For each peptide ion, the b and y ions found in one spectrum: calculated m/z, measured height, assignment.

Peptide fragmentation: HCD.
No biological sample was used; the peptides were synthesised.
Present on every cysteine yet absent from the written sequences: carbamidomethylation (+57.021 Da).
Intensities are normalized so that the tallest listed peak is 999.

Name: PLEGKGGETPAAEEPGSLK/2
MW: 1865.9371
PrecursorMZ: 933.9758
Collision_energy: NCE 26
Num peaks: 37
147.1128 34 y1
211.1441 112 b2
260.1969 97 y2
340.1867 240 b3
347.2289 37 y3
397.2082 93 b4
501.3031 934 y5
525.3031 513 b5
582.3246 155 b6
630.3457 224 y6
639.3461 50 b7
683.8279 35 b14^2
735.8754 90 y15^2
759.3883 112 y7
764.3861 429 y16^2
768.3887 240 b8
804.3810 58 b17^2
828.9074 531 y17^2
830.4254 148 y8
860.9230 177 b18^2
869.4363 483 b9
885.4494 224 y18^2
901.4625 64 y9
998.5153 680 y10
1037.5262 111 b11
1099.5630 338 y11
1108.5634 111 b12
1228.6056 74 y12
1237.6060 218 b13
1285.6271 203 y13
1342.6486 999 y14
1366.6486 747 b14
1463.7013 28 b15
1470.7434 50 y15
1527.7649 146 y16
1607.7548 62 b17
1656.8075 65 y17

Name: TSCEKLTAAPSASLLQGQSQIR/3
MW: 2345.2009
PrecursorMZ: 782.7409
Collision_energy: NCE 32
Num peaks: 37
175.1190 178 y1
189.0870 48 b2
288.2030 117 y2
349.1176 19 b3
408.7198 29 y7^2
410.6971 4 b7^2
416.2616 77 y3
446.2157 21 b8^2
465.2618 29 y8^2
478.1602 52 b4
481.7342 60 b9^2
503.2936 237 y4
530.2606 43 b10^2
573.7766 62 b11^2
606.2552 37 b5
609.2952 37 b12^2
631.3522 137 y5
652.8112 69 b13^2
688.3737 999 y6
692.8808 42 y13^2
709.3532 9 b14^2
719.3392 79 b6
816.4323 783 y7
820.3869 64 b7
858.4352 6 b17^2
891.4241 105 b8
929.5163 512 y8
962.4612 419 b9
1042.6003 84 y9
1129.6324 106 y10
1146.5459 14 b11
1200.6696 30 y11
1217.5830 17 b12
1304.6151 34 b13
1384.7543 29 y13
1417.6991 24 b14
1530.7832 8 b15

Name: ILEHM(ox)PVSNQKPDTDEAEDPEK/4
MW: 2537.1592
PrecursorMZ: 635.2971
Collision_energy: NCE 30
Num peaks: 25
147.1128 201 y1
227.1754 227 b2
320.6598 159 b5^2
373.2082 999 y3
488.2351 262 y4
493.2769 63 b4
583.2872 43 b10^2
617.2777 479 y5
623.2595 57 y11^2
640.3123 387 b5
641.3035 81 b17^3
687.3070 134 y12^2
688.3148 469 y6
728.3234 128 y19^3
771.3376 60 y20^3
808.3577 184 y14^2
809.0323 363 y21^3
817.3574 304 y7
836.4335 78 b7
851.8738 680 y15^2
861.4118 227 b15^2
925.9331 167 b16^2
949.9343 310 y17^2
1033.4320 57 y9
1245.5117 582 y11

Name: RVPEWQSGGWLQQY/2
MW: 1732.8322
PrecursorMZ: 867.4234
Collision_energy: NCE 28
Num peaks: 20
182.0812 381 y1
256.1768 715 b2
310.1397 513 y2
438.1983 222 y3
482.2722 396 b4
592.2858 189 b10^2
648.8278 244 b11^2
668.3515 222 b5
712.8571 181 b12^2
776.8864 179 b13^2
794.3832 51 y6
796.4100 424 b6
883.4421 253 b7
938.4366 49 y8
940.4636 161 b8
997.4850 371 b9
1183.5643 864 b10
1296.6484 999 b11
1424.7069 864 b12
1478.6699 138 y12

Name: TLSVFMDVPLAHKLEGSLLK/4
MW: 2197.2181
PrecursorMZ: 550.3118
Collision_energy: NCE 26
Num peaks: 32
147.1128 21 y1
187.1441 679 y3^2
215.1390 294 b2
260.1969 8 y2
302.1711 43 b3
401.2395 29 b4
435.9345 446 y12^3
444.2816 6 y8^2
468.9573 93 y13^3
507.2996 9 y14^3
512.8111 28 y9^2
517.3344 16 y5
548.3297 102 y10^2
550.9797 66 y15^3
600.0026 326 y16^3
604.8717 66 y11^2
633.0254 38 y17^3
646.3770 13 y6
653.3981 999 y12^2
662.0361 170 y18^3
699.7307 12 y19^3
702.9323 99 y13^2
759.4611 21 y7
760.4457 307 y14^2
794.3753 135 b7
825.9660 212 y15^2
887.5560 12 y8
893.4437 6 b8
899.5002 354 y16^2
1024.6150 10 y9
1095.6521 6 y10
1305.7889 7 y12

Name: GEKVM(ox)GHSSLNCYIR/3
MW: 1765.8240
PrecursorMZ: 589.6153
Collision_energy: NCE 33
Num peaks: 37
175.1190 390 y1
187.0713 280 b2
288.2030 139 y2
306.1521 56 y4^2
315.1663 102 b3
363.1736 120 y5^2
378.1789 288 b7^2
414.2347 231 b4
419.7156 65 y6^2
421.6949 181 b8^2
451.2664 257 y3
463.2317 15 y7^2
465.2109 136 b9^2
506.7477 22 y8^2
521.7529 43 b10^2
561.2701 73 b5
575.2771 283 y9^2
578.7744 73 b11^2
603.7878 177 y10^2
611.2970 524 y4
618.2916 63 b6
658.7897 46 b12^2
677.3055 385 y11^2
725.3399 999 y5
726.8398 440 y12^2
740.3214 14 b13^2
755.3505 74 b7
790.8872 293 y13^2
838.4240 388 y6
842.3825 21 b8
925.4560 584 y7
929.4146 20 b9
1012.4880 749 y8
1042.4987 9 b10
1149.5470 38 y9
1156.5415 8 b11
1206.5684 95 y10

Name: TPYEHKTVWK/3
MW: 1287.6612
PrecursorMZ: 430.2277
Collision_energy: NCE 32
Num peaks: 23
147.1128 677 y1
199.1077 166 b2
267.1577 45 y4^2
331.2052 105 y5^2
333.1921 860 y2
362.1711 51 b3
378.6874 85 b6^2
399.7347 697 y6^2
429.2112 20 b7^2
432.2605 188 y3
464.2560 174 y7^2
478.7455 9 b8^2
491.2137 37 b4
533.3082 611 y4
545.7877 999 y8^2
571.7851 17 b9^2
594.3140 708 y9^2
628.2725 11 b5
661.4032 329 y5
756.3675 83 b6
798.4621 289 y6
927.5047 190 y7
1090.5680 96 y8

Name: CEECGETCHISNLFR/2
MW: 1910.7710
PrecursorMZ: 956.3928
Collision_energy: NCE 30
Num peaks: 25
175.1190 288 y1
290.0805 520 b2
322.1874 199 y2
419.1231 458 b3
435.2714 155 y3
549.3143 160 y4
579.1537 125 b4
636.3464 999 y5
667.3195 108 y11^2
747.3348 386 y12^2
749.4304 446 y6
765.2178 60 b6
811.8561 320 y13^2
866.2655 55 b7
876.3774 56 y14^2
886.4894 469 y7
1046.5200 402 y8
1147.5677 535 y9
1163.3551 221 b9
1276.4391 152 b10
1276.6102 32 y10
1333.6317 424 y11
1493.6624 231 y12
1590.5981 45 b13
1622.7050 124 y13

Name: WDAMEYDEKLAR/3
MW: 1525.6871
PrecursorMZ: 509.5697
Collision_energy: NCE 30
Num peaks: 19
175.1190 275 y1
244.1712 127 y4^2
246.1561 390 y2
302.1135 283 b2
308.6925 377 y5^2
359.2401 812 y3
366.2060 93 y6^2
373.1506 105 b3
447.7376 468 y7^2
487.3351 352 y4
512.2589 699 y8^2
577.7792 831 y9^2
613.2977 994 y10^2
616.3777 473 y5
670.8112 999 y11^2
731.4046 831 y6
894.4680 922 y7
1023.5106 960 y8
1154.5510 107 y9

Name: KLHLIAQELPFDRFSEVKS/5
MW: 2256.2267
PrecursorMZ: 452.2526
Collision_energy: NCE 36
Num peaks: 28
106.0499 155 y1
226.1550 8 b6^3
234.1448 592 y2
242.1863 58 b2
246.6683 16 b4^2
303.2103 114 b5^2
311.8554 8 b8^3
323.1663 11 y8^3
333.2133 157 y3
338.7289 391 b6^2
379.2452 166 b3
402.7581 999 b7^2
404.5400 529 y10^3
442.2347 34 y11^3
467.2794 895 b8^2
484.2458 62 y8^2
485.2489 12 y12^3
492.3293 220 b4
523.8215 21 b9^2
549.2878 31 y5
557.7800 206 y9^2
605.4133 213 b5
606.3064 796 y10^2
676.4504 174 b6
804.5090 194 b7
933.5516 53 b8
967.4843 25 y8
1114.5527 25 y9

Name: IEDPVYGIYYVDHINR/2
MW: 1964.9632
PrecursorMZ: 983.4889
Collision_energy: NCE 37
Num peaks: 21
175.1190 89 y1
243.1339 81 b2
289.1619 82 y2
358.1609 169 b3
402.2459 68 y3
455.2137 61 b4
539.3049 999 y4
554.2820 46 b5
625.3198 12 y10^2
654.3318 131 y5
753.4002 103 y6
774.3668 25 b7
887.4509 14 b8
916.4636 247 y7
1079.5269 415 y8
1192.6110 112 y9
1249.6324 473 y10
1412.6957 380 y11
1511.7642 61 y12
1608.8169 74 y13
1723.8439 12 y14